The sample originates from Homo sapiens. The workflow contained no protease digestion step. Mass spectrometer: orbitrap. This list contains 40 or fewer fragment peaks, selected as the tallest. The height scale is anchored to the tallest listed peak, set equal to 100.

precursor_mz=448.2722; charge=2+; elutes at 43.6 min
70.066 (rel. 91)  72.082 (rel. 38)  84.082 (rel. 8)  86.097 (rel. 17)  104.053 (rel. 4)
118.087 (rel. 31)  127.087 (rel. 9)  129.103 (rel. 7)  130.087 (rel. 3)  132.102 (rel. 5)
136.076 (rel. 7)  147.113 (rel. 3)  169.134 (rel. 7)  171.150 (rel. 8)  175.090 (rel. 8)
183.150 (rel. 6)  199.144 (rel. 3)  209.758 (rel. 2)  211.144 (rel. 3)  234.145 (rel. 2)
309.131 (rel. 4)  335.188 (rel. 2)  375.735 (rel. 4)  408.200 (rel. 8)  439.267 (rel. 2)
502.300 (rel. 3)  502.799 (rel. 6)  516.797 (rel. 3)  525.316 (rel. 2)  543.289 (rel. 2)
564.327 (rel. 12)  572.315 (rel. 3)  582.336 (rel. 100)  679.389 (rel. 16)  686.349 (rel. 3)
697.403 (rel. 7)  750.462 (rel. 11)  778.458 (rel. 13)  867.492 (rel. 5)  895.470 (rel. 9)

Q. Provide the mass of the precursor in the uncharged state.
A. That works out to 894.530 Da: (m/z − 1.00728) × 2.

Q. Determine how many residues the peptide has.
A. 9 amino acid residues.

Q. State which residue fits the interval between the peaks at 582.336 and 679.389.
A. The distance between the peaks is 97.053, which fits the residue mass of proline (P), 97.053.

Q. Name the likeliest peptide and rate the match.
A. RPIASGPVV, probability 0.99

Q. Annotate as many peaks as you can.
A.
70.066  imm P
72.082  imm V
86.097  imm L/I
118.087  y1
183.150  int(PI-CO)
199.144  y2-H2O
211.144  int(PI)
439.267  precursor-H2O++
525.316  b5
564.327  b6-H2O
582.336  b6
679.389  b7
750.462  a8
778.458  b8

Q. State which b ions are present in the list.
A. b5, b6, b7 and b8.

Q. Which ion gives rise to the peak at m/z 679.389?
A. Identity of m/z 679.389: b7 - the first 7 residues (RPIASGP), charge 1+.

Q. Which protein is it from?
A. Retrotransposon-derived protein PEG10 (PEG10, Q86TG7), residues 405 to 413.

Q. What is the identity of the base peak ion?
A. m/z 582.336, ion b6, the first 6 residues (RPIASG), charge 1+.